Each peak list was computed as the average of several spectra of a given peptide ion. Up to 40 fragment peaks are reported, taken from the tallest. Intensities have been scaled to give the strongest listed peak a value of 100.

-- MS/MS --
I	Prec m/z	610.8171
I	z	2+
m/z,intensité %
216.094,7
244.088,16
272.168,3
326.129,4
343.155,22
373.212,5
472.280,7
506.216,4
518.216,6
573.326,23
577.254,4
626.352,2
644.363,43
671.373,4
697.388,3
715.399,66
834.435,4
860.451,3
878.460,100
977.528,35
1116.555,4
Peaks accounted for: 272.168: y2 +PR | 373.212: y3 +T | 472.280: y4 +V | 573.326: y5 +T | 644.363: y6 +A | 715.399: y7 +A | 878.460: y8 +Y | 977.528: y9 +V | 244.088: b2 +NE | 343.155: b3 +V | 506.216: b4 +Y | 577.254: b5 +A | 626.352: y6-18 | 697.388: y7-18 | 860.451: y8-18 | 326.129: b3-17 | 216.094: a2
Assignment: NEVYAATVTPR 99%
Elemental formula: C53H85N15O18
Theoretical neutral mass: 1219.6197 Da
Intensity explained: 95%
Residues the ladder does not order: N1-E2, P10-R11

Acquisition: In terms of species, the sample is from Zea mays. Fragmentation: CID.